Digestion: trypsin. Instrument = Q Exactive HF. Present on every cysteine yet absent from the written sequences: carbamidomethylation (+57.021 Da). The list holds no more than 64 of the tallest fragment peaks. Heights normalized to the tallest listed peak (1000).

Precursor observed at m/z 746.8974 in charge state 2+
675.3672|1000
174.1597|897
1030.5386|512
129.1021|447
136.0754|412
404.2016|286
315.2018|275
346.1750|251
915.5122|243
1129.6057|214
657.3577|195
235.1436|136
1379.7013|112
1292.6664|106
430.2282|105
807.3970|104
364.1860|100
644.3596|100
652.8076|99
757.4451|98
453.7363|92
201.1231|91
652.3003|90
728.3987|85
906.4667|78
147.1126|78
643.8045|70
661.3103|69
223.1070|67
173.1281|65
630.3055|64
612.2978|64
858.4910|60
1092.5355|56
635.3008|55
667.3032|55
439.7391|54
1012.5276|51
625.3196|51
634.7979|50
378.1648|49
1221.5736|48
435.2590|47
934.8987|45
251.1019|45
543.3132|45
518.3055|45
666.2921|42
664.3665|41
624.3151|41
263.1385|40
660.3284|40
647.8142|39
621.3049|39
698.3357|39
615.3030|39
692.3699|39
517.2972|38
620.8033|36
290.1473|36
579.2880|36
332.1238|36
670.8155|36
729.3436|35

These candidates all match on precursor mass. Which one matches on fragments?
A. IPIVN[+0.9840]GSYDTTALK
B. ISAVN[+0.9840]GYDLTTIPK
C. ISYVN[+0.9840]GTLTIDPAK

(C)

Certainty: 99%
Labelled peaks:
| m/z | ion |
|---|---|
| 129.1021 | y1-H2O |
| 136.0754 | Imm-Y |
| 147.1126 | y1 |
| 173.1281 | a2 |
| 201.1231 | b2 |
| 315.2018 | y3 |
| 346.1750 | b3-H2O |
| 364.1860 | b3 |
| 378.1648 | internal YVN[+0.9840] |
| 430.2282 | y4 |
| 543.3132 | y5 |
| 635.3008 | b6 |
| 644.3596 | y6 |
| 757.4451 | y7 |
| 858.4910 | y8 |
| 915.5122 | y9 |
| 1012.5276 | y10-H2O |
| 1030.5386 | y10 |
| 1129.6057 | y11 |
| 1292.6664 | y12 |
| 1379.7013 | y13 |